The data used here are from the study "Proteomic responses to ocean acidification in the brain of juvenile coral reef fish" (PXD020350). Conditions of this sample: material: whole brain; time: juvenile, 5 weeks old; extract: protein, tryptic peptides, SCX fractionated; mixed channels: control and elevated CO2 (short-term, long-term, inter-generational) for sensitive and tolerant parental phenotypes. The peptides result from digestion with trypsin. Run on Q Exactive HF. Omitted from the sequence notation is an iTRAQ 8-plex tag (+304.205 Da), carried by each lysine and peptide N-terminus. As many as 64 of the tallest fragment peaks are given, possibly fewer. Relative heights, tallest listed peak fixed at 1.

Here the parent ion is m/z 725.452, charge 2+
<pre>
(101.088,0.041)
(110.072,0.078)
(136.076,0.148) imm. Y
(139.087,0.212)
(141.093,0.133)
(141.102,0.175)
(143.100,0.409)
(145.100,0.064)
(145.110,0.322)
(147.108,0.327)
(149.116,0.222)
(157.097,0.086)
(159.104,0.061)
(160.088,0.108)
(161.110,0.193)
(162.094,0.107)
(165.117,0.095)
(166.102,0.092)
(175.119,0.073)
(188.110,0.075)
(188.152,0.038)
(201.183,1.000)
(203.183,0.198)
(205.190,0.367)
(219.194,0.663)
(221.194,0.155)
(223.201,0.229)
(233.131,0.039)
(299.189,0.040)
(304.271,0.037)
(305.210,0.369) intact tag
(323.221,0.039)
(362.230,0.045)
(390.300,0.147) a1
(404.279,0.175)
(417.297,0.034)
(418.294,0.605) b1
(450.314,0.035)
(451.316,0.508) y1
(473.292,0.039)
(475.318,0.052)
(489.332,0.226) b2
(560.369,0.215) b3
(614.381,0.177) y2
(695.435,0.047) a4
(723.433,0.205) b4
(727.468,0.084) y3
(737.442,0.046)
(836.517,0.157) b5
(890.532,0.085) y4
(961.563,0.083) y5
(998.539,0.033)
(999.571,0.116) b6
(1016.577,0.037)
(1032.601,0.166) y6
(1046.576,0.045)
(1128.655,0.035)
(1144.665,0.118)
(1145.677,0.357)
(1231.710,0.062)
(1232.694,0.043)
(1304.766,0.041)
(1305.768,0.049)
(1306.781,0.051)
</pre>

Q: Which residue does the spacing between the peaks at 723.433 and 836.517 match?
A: The interval measures 113.084 and matches leucine or isoleucine (L/I), residue mass 113.084.

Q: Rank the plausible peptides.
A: IAAYLYK
Probability: 99%
Runners-up: n/a

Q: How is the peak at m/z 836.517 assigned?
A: Peak at m/z 836.517, assigned b5: the first 5 residues (IAAYL), charge 1+.

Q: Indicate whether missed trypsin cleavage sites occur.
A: No missed sites.

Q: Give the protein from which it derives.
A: Clathrin heavy chain (A0A3Q1EIR1), residues 1510 to 1516 (not unique: other genes encoding it, 2).